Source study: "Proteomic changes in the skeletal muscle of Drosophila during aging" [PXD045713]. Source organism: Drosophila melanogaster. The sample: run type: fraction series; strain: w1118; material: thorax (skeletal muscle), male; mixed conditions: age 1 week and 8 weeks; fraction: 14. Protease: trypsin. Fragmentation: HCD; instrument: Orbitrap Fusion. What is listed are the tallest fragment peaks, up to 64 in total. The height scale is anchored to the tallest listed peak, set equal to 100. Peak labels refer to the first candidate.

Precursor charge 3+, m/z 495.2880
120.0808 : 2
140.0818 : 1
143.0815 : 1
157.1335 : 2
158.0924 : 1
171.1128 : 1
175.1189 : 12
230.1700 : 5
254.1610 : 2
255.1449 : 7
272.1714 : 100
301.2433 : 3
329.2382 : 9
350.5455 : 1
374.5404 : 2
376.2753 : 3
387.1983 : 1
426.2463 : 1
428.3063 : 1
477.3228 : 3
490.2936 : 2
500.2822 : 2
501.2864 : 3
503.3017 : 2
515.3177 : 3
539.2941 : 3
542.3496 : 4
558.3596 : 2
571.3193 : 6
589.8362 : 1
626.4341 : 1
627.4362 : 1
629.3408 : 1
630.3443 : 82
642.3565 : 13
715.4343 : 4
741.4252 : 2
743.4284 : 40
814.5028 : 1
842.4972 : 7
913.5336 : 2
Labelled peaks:
ion	m/z
y1	175.1189
y2	272.1714
y3	387.1983
y4	500.2822
y5	571.3193
y6	642.3565
y7	741.4252
b1	329.2382
b2	515.3177
b3	630.3443
b4	743.4284
b5	842.4972
b6	913.5336
y1-NH3	158.0924
y2-H2O	254.1610
y2-NH3	255.1449
a1	301.2433
a4	715.4343
a5	814.5028
internal AA	143.0815
internal VA	171.1128
intact tag	230.1700
Shortlist:
- (+229.16)-VWDLVAALDPR (99%)
Intensity explained: 90%
Source protein: Supernumerary limbs, isoform B (slmb, A0A0B4KHK1)
Location: 437-447